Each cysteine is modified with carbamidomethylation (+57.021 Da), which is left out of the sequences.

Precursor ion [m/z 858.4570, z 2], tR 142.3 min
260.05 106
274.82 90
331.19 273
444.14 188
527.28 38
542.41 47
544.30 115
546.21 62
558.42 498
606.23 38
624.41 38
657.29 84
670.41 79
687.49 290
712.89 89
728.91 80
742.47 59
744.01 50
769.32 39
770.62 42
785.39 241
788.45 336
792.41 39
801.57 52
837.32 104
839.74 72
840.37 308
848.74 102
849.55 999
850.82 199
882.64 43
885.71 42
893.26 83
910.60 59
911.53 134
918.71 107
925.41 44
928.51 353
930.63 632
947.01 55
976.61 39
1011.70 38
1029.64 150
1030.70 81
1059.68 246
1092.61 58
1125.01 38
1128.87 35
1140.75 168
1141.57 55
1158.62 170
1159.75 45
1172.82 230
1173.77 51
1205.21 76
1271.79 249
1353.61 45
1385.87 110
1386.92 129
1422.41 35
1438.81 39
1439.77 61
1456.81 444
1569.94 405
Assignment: NCGLVIEAATENLALK
Probability: 99%
Modified residues: only the fixed ones | Theoretical neutral mass: 1714.8924 Da | Matched intensity: 73% | Bonds covered: 11 of 15 | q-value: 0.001 | Source protein: 3-hydroxyacyl-CoA dehydrogenase (DSCO28_57300, A0A5K7ZYE5)
Peak assignments:
331.19	y3
558.42	y5
687.49	y6
788.45	y7
930.63	y9
1059.68	y10
1172.82	y11
1271.79	y12
801.57	y15++
544.30	b5
657.29	b6
928.51	b9
1029.64	b10
1158.62	b11
1385.87	b13
1456.81	b14
1569.94	b15
670.41	y6-NH3
770.62	y7-H2O
527.28	b5-NH3
769.32	b7-NH3
840.37	b8-NH3
910.60	b9-H2O
911.53	b9-NH3
1011.70	b10-H2O
1140.75	b11-H2O
1438.81	b14-H2O
1439.77	b14-NH3
849.55	precursor-H2O++
1030.70	b10 M+1
1159.75	b11 M+1
1173.77	y11 M+1

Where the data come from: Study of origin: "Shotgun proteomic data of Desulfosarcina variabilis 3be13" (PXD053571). Species of origin: Desulfosarcina variabilis str. Montpellier. Conditions of this sample: strain: 3be13; material: cell pellet. The enzyme used for digestion was trypsin. Recorded on Bruker Daltonics amaZon series. Expect fragment mass errors of up to 0.5 m/z.